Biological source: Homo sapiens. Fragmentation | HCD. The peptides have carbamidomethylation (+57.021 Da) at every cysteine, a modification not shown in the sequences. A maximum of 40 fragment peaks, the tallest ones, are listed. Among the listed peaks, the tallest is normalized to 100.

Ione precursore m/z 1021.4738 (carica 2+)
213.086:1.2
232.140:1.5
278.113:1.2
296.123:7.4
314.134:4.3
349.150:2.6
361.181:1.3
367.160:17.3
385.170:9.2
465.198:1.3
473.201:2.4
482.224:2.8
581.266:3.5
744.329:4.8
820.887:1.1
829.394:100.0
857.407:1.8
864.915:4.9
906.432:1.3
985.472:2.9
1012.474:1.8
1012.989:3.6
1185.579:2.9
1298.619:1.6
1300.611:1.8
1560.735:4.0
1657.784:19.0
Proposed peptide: DPTAPPYDSIQIYGYEGR - 0.99
Formula: C92H132N22O31 | Error: -4.8 ppm | Cleavages seen: 12 of 17 | Observed mass: 2040.933 Da | Residues whose order the peaks leave open: D1-P2, P6-Y7, S9-I10, G14-Y15, G17-R18
Peak assignments: 213.086 b2, 232.140 y2, 296.123 b3-H2O, 314.134 b3, 361.181 y3, 367.160 b4-H2O, 385.170 b4, 473.201 internal PPYD, 482.224 b5, 581.266 y5, 744.329 y6, 820.887 y14-NH3 2+, 829.394 y14 2+, 857.407 y7, 864.915 y15 2+, 906.432 y16-H2O 2+, 985.472 y8, 1012.474 parent-H2O 2+, 1185.579 y10, 1298.619 b12, 1300.611 y11, 1560.735 y13, 1657.784 y14